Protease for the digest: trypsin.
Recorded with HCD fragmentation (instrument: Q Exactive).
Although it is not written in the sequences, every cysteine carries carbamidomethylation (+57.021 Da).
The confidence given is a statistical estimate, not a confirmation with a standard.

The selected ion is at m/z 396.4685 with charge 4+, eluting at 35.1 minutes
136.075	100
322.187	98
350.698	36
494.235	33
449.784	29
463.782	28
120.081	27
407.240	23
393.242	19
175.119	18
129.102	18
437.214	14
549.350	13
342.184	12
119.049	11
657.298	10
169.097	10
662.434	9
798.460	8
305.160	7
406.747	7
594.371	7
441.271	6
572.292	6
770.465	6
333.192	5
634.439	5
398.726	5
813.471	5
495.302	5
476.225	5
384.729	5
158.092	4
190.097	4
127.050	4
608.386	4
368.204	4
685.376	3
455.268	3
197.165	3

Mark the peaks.
175.12 y1 +R
322.19 y2 +F
437.21 y3 +D
494.24 y4 +G
657.30 y5 +Y
333.19 b3 +KGF
350.70 b6(2+) +PNR
813.47 b7 +I
407.24 b7(2+)
463.78 b8(2+) +L
158.09 y1-17
305.16 y2-17
476.23 y4-18
169.10 b2-17
342.18 b6-17(2+)
398.73 b7-17(2+)
455.27 b8-17(2+)
368.20 internal PNR
594.37 internal PNRIL
120.08 imm(F)
136.08 imm(Y)

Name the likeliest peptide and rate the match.
KGFPNRILYGDFR
Certainty: 0.99

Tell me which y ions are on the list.
y1, y2, y3, y4 and y5.

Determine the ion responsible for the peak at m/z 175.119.
m/z 175.119 is y1: the last residue (R), charge 1+.

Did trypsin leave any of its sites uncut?
Count: 2. Location: after K1 and R6.

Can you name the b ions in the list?
b3, b6, b7 and b8.